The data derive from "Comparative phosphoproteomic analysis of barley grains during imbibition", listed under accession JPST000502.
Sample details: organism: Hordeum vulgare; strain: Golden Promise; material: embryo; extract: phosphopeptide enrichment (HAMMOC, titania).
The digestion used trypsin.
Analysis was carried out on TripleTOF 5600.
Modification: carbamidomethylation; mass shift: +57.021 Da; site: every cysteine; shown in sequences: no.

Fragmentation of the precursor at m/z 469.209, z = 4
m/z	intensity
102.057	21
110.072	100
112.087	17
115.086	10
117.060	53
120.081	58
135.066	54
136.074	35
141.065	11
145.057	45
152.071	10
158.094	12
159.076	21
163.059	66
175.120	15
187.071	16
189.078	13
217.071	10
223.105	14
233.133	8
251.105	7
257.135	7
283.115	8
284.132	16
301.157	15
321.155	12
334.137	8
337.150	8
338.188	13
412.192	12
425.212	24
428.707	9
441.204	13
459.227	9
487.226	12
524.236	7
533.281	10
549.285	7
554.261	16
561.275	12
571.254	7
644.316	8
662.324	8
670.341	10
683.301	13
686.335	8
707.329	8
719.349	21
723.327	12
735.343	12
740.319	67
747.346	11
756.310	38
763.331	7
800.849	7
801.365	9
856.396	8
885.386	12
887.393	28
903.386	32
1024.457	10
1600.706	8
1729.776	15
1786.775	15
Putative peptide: SGESGRP(+15.99)YHFGEESYR
Conf.: possible, 50%
Competing matches: SGESGRPYH(+15.99)FGEESYR (unlikely, 15%); something else (unlikely, 35%)
The peaks do not settle the modification site.
Measured neutral mass: 1872.807 Da
Peak labels, taking the likeliest candidate:
175.12  y1
338.19  y2
425.21  y3
554.26  y4
683.30  y5
740.32  y6
887.39  y7
1024.46  y8
1600.71  y13
800.85  y13²⁺
1729.78  y14
1786.78  y15
158.09  y1-NH3
321.16  y2-NH3
885.39  y15-NH3²⁺
102.06  immonium E
110.07  immonium H
112.09  immonium R-NH3
120.08  immonium F
136.07  immonium Y